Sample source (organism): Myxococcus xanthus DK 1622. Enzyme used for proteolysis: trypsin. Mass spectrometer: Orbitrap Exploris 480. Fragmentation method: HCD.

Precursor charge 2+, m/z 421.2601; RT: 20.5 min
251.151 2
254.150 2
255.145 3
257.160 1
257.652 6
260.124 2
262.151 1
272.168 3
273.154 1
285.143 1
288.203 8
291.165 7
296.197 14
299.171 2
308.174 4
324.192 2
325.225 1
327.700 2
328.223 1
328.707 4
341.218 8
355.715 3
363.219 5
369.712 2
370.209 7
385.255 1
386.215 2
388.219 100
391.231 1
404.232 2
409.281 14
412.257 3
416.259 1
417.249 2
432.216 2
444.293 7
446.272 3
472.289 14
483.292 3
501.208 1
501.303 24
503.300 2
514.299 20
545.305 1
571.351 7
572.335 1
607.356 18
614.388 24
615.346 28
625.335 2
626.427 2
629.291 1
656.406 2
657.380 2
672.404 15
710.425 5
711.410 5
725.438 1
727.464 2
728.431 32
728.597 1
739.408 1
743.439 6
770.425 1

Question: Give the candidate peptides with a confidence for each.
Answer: LNIIPGSK
Certainty: 99%

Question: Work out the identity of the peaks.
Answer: y3 = 291.17; y4 = 388.22; y5 = 501.30; y6 = 614.39; y7 = 728.43; b3 = 341.22; y3-H2O = 273.15; y4-H2O = 370.21; y5-H2O = 483.29; y7-H2O = 710.43; y7-NH3 = 711.41; y7-H2O 2+ = 355.72; b3-NH3 = 324.19; precursor-H2O 2+ = 412.26

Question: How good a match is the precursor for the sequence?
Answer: m/z calculated: 421.2607. Resulting error: -1.5 ppm.

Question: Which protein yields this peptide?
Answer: Universal stress family protein (MXAN_7164, Q1CWE6), residues 380 to 387.

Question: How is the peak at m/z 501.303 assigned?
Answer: The ion observed at m/z 501.303 is y5. It represents the last 5 residues (IPGSK), charge 1+.